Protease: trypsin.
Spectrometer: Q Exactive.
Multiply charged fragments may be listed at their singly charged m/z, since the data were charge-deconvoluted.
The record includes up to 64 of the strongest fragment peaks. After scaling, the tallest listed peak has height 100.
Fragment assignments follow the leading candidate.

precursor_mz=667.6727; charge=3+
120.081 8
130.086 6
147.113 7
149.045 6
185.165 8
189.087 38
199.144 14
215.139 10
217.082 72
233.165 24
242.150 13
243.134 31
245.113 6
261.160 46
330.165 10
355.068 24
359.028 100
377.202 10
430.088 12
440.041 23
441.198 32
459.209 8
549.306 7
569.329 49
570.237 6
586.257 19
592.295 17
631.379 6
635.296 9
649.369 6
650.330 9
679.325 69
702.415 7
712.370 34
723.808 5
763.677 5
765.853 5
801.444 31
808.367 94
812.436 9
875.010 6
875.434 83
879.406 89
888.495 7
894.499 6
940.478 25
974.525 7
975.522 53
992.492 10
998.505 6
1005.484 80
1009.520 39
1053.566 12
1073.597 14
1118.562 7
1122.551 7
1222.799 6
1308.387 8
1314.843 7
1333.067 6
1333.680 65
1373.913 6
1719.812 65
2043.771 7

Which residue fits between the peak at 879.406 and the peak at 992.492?
For a gap of 113.086, the match is leucine or isoleucine (L/I), with residue mass 113.084.

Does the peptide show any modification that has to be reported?
No modification to report.

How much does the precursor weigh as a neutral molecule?
1999.996 Da. Working: subtract the proton mass 1.00728 from the m/z, then multiply by 3.

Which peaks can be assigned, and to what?
147.113,y1
377.202,y3
592.295,y5
679.325,y6
808.367,y7
879.406,y8
992.492,y9
199.144,b2
569.329,b5
894.499,b8
1009.520,b9
130.086,y1-NH3
441.198,int(PVED)

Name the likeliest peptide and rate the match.
VVIQEPVEDLAESSQTEK
Conf.: 0.99

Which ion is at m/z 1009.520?
The peak at m/z 1009.520 belongs to b9, i.e. the first 9 residues (VVIQEPVED), charge 1+.

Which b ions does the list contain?
b2, b5, b8 and b9.